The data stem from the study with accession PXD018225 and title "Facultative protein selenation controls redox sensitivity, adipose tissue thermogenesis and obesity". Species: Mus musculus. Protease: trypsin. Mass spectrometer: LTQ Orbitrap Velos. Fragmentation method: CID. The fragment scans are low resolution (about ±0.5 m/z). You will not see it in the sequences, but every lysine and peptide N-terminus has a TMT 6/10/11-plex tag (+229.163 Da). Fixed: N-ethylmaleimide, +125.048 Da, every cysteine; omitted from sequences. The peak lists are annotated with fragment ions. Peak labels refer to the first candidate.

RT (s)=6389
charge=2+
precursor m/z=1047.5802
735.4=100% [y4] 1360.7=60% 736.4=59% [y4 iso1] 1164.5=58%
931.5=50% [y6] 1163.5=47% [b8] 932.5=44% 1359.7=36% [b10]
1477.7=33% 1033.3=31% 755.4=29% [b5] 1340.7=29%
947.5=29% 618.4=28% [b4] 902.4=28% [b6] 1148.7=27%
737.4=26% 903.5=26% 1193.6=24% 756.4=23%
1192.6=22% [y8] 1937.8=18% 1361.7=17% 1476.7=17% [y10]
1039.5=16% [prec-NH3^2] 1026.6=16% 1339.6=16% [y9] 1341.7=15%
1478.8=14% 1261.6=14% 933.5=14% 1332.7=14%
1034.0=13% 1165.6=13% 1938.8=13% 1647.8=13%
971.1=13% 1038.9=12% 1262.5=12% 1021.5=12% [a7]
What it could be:
1. FAGLHFFNPVPMMK (90%)
Theoretical neutral mass: 2093.1360 Da | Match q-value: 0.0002 | Organism: Mus musculus